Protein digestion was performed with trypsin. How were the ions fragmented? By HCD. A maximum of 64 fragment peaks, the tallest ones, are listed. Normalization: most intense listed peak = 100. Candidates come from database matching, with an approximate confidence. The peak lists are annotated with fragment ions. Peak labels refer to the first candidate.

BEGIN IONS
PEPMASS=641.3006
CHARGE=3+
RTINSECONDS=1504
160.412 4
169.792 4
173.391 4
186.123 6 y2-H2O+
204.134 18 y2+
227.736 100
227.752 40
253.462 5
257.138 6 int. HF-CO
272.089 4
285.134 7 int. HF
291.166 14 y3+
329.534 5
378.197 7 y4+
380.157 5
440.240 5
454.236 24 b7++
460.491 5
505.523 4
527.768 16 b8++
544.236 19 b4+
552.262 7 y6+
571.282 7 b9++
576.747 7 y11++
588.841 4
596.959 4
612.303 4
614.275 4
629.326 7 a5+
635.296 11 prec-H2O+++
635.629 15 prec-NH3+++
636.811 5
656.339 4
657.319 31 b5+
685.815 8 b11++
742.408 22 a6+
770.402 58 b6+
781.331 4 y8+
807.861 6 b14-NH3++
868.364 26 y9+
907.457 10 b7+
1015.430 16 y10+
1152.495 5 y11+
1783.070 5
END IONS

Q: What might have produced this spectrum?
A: EREELIHFSNDSSSSGK [confident, 98%]

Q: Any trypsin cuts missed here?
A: The missed-cleavage count is 1, with no cut after R2.